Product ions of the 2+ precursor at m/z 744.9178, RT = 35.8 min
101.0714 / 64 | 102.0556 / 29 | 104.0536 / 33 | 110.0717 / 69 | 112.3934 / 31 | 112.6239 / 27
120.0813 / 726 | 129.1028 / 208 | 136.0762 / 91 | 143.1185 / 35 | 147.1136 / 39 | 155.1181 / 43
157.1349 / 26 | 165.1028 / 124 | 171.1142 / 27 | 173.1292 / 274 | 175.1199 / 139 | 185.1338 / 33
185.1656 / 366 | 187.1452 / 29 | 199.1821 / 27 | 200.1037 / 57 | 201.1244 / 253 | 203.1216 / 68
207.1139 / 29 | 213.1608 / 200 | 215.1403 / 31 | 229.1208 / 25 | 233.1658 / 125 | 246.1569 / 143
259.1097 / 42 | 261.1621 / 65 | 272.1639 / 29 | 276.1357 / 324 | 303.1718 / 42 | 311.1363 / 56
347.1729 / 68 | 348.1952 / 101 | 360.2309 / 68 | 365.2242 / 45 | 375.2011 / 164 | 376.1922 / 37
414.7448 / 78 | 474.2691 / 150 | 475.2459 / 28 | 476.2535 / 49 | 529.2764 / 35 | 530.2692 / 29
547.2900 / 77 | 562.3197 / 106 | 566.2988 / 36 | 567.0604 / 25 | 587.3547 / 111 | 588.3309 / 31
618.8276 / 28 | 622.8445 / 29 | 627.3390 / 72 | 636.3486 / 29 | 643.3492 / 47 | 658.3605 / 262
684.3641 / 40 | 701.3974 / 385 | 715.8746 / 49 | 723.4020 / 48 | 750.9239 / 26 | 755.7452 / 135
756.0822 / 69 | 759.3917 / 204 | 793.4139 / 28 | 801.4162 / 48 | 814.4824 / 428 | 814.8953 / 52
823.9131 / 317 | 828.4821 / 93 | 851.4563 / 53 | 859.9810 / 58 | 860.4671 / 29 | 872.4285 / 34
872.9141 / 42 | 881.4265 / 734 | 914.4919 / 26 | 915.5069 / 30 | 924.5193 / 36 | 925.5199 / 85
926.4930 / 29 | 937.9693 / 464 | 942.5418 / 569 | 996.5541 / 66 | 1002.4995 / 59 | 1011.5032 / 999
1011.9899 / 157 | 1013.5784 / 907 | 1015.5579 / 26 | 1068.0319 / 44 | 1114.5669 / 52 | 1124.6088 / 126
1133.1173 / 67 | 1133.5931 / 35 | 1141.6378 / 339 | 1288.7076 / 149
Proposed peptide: SLFQAQLNLVEAR (near certain, 99%)
PTMs: none
Formula: C66H109N19O20
Monoisotopic mass: 1487.8096 Da
Precursor error: +7.7 ppm
Share of listed intensity explained: 53%
Backbone bonds with an ion: 11 of 12
Source protein: RND efflux system, outer membrane protein, NodT family (DVU_0062, Q72G01)
Protein positions: 436-448
Observed mass: 1487.821 Da
Residues the ladder does not order: S1-L2
Peak assignments:
y(1)+	175.1199
y(2)+	246.1569
y(3)+	375.2011
y(4)+	474.2691
y(5)+	587.3547
y(6)+	701.3974
y(7)+	814.4824
y(8)+	942.5418
y(9)+	1013.5784
y(10)+	1141.6378
y(11)+	1288.7076
b(2)+	201.1244
b(3)+	348.1952
b(4)+	476.2535
b(5)+	547.2900
b(9)+	1015.5579
y(8)-NH3+	925.5199
y(9)-NH3+	996.5541
y(10)-NH3+	1124.6088
y(10)-H2O++	562.3197
y(11)-NH3++	636.3486
b(5)-H2O+	529.2764
b(5)-NH3+	530.2692
a(2)+	173.1292
internal LV-CO	185.1656
internal QA	200.1037
internal LV	213.1608
internal VE	229.1208
internal LF-CO	233.1658
internal LF	261.1621
internal FQ	276.1357
internal FQA	347.1729
imm. Q	101.0714
imm. E	102.0556
imm. F	120.0813

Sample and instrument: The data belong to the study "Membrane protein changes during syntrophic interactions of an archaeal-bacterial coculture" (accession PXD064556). Species listed for the study: Nitratidesulfovibrio vulgaris str. Hildenborough and Methanococcus maripaludis S2. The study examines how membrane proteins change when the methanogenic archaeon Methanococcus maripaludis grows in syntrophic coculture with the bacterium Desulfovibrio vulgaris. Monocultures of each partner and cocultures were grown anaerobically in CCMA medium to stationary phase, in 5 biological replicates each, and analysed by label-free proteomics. Digestion was done with trypsin. Data were collected with HCD fragmentation on Orbitrap Exploris 480.